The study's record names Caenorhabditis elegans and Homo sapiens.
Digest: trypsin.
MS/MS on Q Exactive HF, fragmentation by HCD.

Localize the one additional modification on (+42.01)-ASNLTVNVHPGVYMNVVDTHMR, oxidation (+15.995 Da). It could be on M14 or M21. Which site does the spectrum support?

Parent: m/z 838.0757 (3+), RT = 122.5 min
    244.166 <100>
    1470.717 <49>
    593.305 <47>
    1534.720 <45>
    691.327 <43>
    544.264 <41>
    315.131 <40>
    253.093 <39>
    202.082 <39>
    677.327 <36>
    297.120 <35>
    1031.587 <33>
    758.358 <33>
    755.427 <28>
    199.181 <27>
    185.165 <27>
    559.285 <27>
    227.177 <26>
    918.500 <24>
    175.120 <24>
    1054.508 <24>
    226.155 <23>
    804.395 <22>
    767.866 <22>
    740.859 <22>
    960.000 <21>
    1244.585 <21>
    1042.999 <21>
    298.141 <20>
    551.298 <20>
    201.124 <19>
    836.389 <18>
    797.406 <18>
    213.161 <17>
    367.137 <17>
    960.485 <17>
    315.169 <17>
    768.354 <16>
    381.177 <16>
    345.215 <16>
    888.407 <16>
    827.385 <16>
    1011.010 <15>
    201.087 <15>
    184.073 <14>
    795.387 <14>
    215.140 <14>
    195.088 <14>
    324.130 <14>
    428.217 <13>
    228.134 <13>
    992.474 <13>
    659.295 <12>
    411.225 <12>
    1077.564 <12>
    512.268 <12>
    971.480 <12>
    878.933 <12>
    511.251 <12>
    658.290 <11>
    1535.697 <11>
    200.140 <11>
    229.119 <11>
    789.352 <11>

The signal assigned to y4 at 544.264, y5 at 659.295 and y6 at 758.358 is compatible with M14 and not with M21. site: M14 | peptide: (+42.01)-ASNLTVNVHPGVYM(+15.99)NVVDTHMR.

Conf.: near certain, 99%
Fragment matches:
175.120: y1
544.264: y4
659.295: y5
758.358: y6
971.480: y8
1534.720: y13
767.866: y13++
836.389: y14++
992.474: y17++
1042.999: y18++
201.087: b2
315.131: b3
428.217: b4
1054.508: y9-CH4SO
1470.717: y13-CH4SO
804.395: y14-CH4SO++
827.385: y14-H2O++
1011.010: y18-CH4SO++
297.120: b3-H2O
511.251: b5-H2O
960.485: b9-H2O
315.169: internal SNL
Probable co-eluting peptide: LLNHDPNPIDDHVIYPAELTPK [z=3] - b2 227.177, y2 244.166, y3 345.215, b5 593.305, y7 755.427, y8 918.500